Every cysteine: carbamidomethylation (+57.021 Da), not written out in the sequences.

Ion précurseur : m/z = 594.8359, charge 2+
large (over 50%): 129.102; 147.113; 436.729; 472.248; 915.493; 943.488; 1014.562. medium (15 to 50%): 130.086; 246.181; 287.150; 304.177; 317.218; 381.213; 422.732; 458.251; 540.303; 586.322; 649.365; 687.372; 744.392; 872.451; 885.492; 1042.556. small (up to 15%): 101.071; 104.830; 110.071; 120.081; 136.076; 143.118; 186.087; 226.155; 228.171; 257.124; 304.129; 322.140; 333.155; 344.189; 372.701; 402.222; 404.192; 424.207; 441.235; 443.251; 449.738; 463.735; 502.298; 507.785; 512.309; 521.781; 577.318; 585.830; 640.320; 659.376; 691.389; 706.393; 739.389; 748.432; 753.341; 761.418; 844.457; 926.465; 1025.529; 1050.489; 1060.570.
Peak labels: 147.113 = y1, 246.181 = y2, 317.218 = y3, 502.298 = y5, 649.365 = y6, 748.432 = y7, 885.492 = y8, 443.251 = y8 2+, 304.177 = b2, 441.235 = b3, 540.303 = b4, 687.372 = b5, 344.189 = b5 2+, 744.392 = b6, 372.701 = b6 2+, 872.451 = b7, 436.729 = b7 2+, 943.488 = b8, 472.248 = b8 2+, 1042.556 = b9, 521.781 = b9 2+, 129.102 = y1-H2O, 130.086 = y1-NH3, 228.171 = y2-H2O, 287.150 = b2-NH3, 424.207 = b3-NH3, 926.465 = b8-NH3, 463.735 = b8-NH3 2+, 1025.529 = b9-NH3, 512.309 = a4, 659.376 = a5, 844.457 = a7, 915.493 = a8, 1014.562 = a9, 585.830 = parent-H2O 2+, 586.322 = parent-NH3 2+, 186.087 = int(GQ), 257.124 = int(GQA), 333.155 = int(FGQ), 404.192 = int(FGQA), 101.071 = imm(Q), 110.071 = imm(H), 120.081 = imm(F)
Candidate: FRHVFGQAVK (99%)
Modified residues: none | Molecular formula: C56H85N17O12 | Explained intensity: 86% | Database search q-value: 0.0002 | Protein match: Coronin-1C (CORO1C, Q9ULV4) | Residues: 10-19 | Neutral mass: 1187.657 Da

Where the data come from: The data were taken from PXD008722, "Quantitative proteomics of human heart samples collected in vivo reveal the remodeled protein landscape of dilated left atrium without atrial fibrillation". Organism(s): Homo sapiens. Recorded for this sample: material: right atrium biopsy; clinical group: mitral valve regurgitation; fraction: 6. The enzyme used for digestion was trypsin. Instrument: Q Exactive; fragmentation: HCD.